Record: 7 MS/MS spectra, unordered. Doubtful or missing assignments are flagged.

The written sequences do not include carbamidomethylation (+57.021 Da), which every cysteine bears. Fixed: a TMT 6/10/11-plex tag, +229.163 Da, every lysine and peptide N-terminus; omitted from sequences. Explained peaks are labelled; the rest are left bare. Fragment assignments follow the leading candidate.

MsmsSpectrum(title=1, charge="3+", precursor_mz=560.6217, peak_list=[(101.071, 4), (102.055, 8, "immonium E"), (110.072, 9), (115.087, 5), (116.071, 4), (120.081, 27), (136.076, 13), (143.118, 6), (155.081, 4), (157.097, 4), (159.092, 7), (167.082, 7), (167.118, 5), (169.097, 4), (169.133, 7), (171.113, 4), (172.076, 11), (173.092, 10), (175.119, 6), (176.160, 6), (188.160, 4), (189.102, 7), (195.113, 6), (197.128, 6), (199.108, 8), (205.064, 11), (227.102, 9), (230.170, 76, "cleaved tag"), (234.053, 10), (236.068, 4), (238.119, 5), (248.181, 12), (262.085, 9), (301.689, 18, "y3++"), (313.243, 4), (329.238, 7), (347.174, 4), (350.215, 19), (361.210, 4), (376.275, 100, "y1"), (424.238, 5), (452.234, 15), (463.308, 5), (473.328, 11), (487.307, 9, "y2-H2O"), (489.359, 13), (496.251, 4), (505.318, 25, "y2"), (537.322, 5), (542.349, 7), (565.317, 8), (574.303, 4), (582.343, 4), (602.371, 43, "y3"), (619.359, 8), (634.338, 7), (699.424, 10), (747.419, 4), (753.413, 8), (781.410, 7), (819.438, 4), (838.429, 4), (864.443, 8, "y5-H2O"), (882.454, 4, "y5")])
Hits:
#1 DAGMPPLS[+79.9663]PEK, 99%
Calculated monoisotopic mass: 1678.8407 Da
Source protein: LIM/homeobox protein Lhx9 (LHX9, Q9NQ69)
Location: 57-67
Protein's organism: Homo sapiens
Observed mass: 1678.843 Da
Order taken from the database: D1-P6, L7-S8

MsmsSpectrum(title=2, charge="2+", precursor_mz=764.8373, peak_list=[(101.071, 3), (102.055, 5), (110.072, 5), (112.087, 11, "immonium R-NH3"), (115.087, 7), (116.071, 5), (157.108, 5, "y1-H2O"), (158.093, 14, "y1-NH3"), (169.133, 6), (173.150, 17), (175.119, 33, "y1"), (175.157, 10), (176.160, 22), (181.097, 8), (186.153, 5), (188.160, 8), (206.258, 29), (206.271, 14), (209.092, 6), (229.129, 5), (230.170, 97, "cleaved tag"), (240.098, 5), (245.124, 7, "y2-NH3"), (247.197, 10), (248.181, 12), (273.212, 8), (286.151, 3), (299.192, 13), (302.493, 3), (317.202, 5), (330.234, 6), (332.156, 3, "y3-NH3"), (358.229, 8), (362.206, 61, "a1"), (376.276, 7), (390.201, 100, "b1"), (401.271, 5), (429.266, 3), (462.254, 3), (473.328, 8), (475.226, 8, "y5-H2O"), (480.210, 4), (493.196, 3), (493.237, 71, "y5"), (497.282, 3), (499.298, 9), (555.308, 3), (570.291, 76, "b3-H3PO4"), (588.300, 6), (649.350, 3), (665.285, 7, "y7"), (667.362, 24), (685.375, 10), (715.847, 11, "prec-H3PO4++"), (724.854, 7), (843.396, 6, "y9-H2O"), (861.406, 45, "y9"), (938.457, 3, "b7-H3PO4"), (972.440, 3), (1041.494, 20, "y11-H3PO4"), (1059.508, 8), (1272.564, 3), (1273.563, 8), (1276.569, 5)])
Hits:
#1 CPT[+79.9663]PVGDGSSSR, 99%
Calculated monoisotopic mass: 1527.6592 Da
Source protein: Transcription factor Gibbin (AHDC1, Q5TGY3)
Location: 97-108
Protein's organism: Homo sapiens
Observed mass: 1527.660 Da
Order taken from the database: P2-T3, P4-V5, G6-D7, G8-S11

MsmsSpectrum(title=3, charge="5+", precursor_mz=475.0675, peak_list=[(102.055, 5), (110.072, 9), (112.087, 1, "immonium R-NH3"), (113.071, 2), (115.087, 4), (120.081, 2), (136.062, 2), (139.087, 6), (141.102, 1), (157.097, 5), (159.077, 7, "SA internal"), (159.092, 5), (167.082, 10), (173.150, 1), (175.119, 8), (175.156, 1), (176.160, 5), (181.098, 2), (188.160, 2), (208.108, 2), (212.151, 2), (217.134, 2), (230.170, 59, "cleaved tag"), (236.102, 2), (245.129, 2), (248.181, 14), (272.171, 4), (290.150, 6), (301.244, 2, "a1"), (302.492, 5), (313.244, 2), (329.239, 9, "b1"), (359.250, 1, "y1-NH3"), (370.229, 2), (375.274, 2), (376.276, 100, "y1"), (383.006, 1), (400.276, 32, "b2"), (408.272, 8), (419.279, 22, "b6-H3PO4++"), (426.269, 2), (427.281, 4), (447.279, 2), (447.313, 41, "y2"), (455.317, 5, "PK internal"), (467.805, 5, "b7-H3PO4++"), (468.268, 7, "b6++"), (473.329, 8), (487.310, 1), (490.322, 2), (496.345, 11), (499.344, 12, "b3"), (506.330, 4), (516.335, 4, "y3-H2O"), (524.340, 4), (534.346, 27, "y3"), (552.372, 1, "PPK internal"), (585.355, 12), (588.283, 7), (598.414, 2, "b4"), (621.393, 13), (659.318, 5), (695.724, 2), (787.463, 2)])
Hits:
#1 VAVVRT[+79.9663]PPKS[+79.9663]PSSAK, 75%
#2 VAVVRT[+79.9663]PPKSPS[+79.9663]SAK, 20%
#3 VAVVRT[+79.9663]PPKSPSS[+79.9663]AK, 5%
Localization is not certain.
Source protein: Microtubule-associated protein tau (MAPT, P10636)
Location: 543-557
Protein's organism: Homo sapiens
Observed mass: 2370.301 Da

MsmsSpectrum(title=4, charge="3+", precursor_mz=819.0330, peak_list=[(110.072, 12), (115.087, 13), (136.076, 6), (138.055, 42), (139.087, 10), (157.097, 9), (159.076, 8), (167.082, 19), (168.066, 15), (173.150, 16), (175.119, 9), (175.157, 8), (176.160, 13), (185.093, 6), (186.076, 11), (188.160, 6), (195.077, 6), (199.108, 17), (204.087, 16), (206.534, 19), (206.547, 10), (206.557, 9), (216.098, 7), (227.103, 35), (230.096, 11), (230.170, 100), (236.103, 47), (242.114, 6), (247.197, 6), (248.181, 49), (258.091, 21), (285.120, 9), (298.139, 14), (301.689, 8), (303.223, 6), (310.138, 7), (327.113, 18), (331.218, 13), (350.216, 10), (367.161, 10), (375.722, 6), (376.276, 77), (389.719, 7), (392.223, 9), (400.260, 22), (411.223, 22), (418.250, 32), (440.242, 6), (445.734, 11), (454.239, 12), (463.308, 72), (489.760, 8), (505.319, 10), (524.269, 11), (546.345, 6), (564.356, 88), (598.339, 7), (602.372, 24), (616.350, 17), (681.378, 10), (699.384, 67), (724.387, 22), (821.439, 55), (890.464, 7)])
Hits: unknown
Observed mass: 2454.077 Da

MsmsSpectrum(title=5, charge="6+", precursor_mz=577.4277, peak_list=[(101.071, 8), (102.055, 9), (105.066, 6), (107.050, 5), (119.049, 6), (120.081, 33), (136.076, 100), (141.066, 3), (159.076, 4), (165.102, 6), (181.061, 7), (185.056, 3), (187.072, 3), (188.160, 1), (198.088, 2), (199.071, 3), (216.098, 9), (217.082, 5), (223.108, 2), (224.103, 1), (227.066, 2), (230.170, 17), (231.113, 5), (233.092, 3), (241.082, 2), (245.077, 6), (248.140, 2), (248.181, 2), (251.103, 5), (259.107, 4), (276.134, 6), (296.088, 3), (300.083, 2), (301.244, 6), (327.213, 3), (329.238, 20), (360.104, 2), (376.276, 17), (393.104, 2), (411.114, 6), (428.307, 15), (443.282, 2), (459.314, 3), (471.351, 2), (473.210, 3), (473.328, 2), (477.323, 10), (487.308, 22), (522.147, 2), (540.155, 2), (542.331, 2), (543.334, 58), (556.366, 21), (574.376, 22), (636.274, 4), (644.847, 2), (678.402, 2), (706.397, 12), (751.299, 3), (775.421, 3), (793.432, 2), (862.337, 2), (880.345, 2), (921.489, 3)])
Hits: none found
Observed mass: 3458.523 Da

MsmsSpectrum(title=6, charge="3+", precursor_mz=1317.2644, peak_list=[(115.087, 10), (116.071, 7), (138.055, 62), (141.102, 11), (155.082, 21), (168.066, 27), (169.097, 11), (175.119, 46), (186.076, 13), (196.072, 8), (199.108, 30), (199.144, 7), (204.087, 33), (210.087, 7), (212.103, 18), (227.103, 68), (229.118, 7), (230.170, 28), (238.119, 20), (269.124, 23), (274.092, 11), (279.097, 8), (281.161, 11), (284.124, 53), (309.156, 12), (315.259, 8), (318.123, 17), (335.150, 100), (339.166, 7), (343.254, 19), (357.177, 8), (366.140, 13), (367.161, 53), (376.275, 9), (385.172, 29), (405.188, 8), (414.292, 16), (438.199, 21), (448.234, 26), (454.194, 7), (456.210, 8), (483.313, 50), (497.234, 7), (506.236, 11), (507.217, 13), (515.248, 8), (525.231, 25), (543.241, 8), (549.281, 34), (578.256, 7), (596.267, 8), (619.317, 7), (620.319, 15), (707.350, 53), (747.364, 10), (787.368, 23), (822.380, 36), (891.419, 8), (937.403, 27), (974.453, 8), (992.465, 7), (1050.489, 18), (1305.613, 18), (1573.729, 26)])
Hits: no confident match
Observed mass: 3948.771 Da

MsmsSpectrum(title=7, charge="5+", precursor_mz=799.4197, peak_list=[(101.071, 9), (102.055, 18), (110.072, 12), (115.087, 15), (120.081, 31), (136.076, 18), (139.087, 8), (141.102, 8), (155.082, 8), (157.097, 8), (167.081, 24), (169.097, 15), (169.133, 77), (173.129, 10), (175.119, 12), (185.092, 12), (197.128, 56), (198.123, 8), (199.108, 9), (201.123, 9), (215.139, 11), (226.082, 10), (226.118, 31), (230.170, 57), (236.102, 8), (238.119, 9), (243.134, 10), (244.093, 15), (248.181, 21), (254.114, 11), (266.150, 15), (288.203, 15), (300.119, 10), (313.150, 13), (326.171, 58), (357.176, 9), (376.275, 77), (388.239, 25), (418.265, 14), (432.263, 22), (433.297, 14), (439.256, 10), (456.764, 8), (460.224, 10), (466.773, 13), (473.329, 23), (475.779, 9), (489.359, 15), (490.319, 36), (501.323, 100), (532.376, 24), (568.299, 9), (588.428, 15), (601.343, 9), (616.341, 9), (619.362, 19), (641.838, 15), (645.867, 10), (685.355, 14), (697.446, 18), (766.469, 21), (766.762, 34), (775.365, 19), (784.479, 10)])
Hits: no confident match
Observed mass: 3992.062 Da

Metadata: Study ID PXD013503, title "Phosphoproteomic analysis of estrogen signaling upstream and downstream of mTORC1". The sample under study is from Homo sapiens. Cells digested with trypsin, TMT-labelled, phosphopeptide-enriched and fractionated; LC-MS/MS on a Q Exactive. For these measurements the instrument was Q Exactive.